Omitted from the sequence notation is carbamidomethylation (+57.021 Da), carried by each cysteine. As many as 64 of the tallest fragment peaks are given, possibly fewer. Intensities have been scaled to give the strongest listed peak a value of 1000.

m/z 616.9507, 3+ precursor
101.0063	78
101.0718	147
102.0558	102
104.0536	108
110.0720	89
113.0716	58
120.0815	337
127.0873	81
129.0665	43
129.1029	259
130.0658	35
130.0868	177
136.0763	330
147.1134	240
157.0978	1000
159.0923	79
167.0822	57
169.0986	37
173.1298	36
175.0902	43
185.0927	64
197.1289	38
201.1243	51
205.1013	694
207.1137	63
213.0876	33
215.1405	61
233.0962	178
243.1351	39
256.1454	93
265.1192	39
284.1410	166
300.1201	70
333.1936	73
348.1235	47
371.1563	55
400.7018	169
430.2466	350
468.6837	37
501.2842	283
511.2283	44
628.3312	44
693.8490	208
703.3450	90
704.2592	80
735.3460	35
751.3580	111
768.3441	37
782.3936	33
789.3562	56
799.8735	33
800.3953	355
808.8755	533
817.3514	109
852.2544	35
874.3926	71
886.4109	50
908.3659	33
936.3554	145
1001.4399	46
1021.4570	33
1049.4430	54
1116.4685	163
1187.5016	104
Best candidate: TMDDMGREIPSDAPWK - confident, 99%
Molecular formula: C78H121N21O27S2
Monoisotopic mass: 1847.8182 Da
Precursor mass error: +6.5 ppm
Cleavages seen: 12 of 15
Protein: Amine oxidase [flavin-containing] B (MAOB, P27338)
Position in protein: 121-136
Protein's organism: Homo sapiens
Neutral mass: 1847.830 Da
Annotated peaks:
ion	m/z
E immonium	102.06
M immonium	104.05
y1-H2O	129.10
y1-NH3	130.09
y1	147.11
internal-PS-CO	157.10
W immonium	159.09
internal-PS-H2O	167.08
internal-AP	169.10
internal-PS	185.09
a2	205.10
y3-NH3^2	207.11
internal-EI-CO	215.14
b2	233.10
internal-EI	243.14
internal-PW-CO	256.15
internal-PW	284.14
internal-PSD	300.12
y2	333.19
b3	348.12
internal-PSDA	371.16
y7^2	400.70
y3	430.25
b8^2	468.68
y4	501.28
y11^2	628.33
y12^2	693.85
y6	703.35
y13^2	751.36
y7-H2O	782.39
y14-H2O^2	799.87
y7	800.40
y14^2	808.88
y15^2	874.39
a8	908.37
b8	936.36
b9	1049.44

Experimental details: Species of origin: Homo sapiens. Sample conditions: method: Q Exactive, LC-MS/MS. enzyme=trypsin. Peptide fragmentation: HCD.